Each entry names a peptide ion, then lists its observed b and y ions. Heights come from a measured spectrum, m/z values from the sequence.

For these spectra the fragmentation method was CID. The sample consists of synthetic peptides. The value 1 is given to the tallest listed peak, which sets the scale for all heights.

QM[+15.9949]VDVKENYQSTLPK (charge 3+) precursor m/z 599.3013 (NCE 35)
179.128 <0.01> y3++
229.652 <0.01> y4++
244.166 <0.22> y2
273.168 <0.02> y5++
276.101 <0.03> b2
337.198 <0.02> y6++
357.250 <0.05> y3
359.184 <0.01> b6++
375.170 <0.01> b3
418.729 <0.05> y7++
423.705 <0.01> b7++
458.297 <0.05> y4
480.726 <0.01> b8++
490.197 <0.06> b4
540.272 <0.04> y9++
545.329 <0.39> y5
562.258 <0.06> b9++
604.320 <0.09> y10++
626.287 <0.01> b10++
653.854 <1.00> y11++
673.388 <0.26> y6
711.367 <0.34> y12++
717.360 <0.03> b6
720.327 <0.03> b12++
760.901 <0.55> y13++
776.869 <0.06> b13++
825.396 <0.06> b14++
834.419 <0.05> y14++
836.451 <0.12> y7
846.403 <0.01> b7
950.494 <0.08> y8
960.445 <0.01> b8
1079.537 <0.07> y9
1207.632 <0.01> y10
1251.567 <0.01> b10

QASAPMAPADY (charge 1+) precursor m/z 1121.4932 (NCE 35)
358.172 <0.01> b4
368.145 <0.01> y3
455.225 <0.01> b5
465.198 <0.44> y4
536.235 <0.15> y5
586.265 <0.03> b6
657.302 <0.26> b7
667.276 <0.01> y6
754.355 <0.01> b8
764.328 <1.00> y7
825.392 <0.04> b9
835.365 <0.17> y8
922.398 <0.43> y9
940.419 <0.61> b10
993.435 <0.01> y10

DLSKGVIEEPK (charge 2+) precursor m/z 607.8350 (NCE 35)
229.118 <0.05> b2
244.166 <0.35> y2
251.137 <0.01> b5++
300.671 <0.01> b6++
308.171 <0.01> y5++
316.150 <0.05> b3
357.213 <0.01> b7++
373.208 <0.07> y3
386.216 <0.01> y7++
444.245 <0.04> b4
450.263 <0.16> y8++
486.256 <0.01> b9++
493.779 <0.52> y9++
501.267 <0.03> b5
502.251 <0.11> y4
534.782 <0.01> b10++
550.322 <0.53> y10++
600.335 <0.19> b6
615.335 <0.16> y5
713.419 <0.07> b7
714.403 <0.13> y6
771.425 <1.00> y7
842.462 <0.11> b8
899.520 <0.14> y8
971.504 <0.37> b9
986.552 <0.20> y9
1068.557 <0.01> b10
1099.636 <0.01> y10

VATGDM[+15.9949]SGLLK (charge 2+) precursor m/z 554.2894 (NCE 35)
171.113 <0.03> b2
259.171 <0.01> y5++
260.197 <0.10> y2
272.160 <0.03> b3
329.182 <0.01> b4
373.281 <0.02> y3
390.202 <0.01> y7++
418.713 <0.01> y8++
430.302 <0.02> y4
444.209 <0.03> b5
469.237 <1.00> y9++
504.755 <0.09> y10++
517.334 <0.04> y5
591.244 <0.01> b6
664.370 <0.06> y6
678.276 <0.02> b7
735.298 <0.01> b8
779.397 <0.05> y7
836.418 <0.12> y8
848.382 <0.06> b9
937.466 <0.23> y9
961.466 <0.09> b10
1008.503 <0.02> y10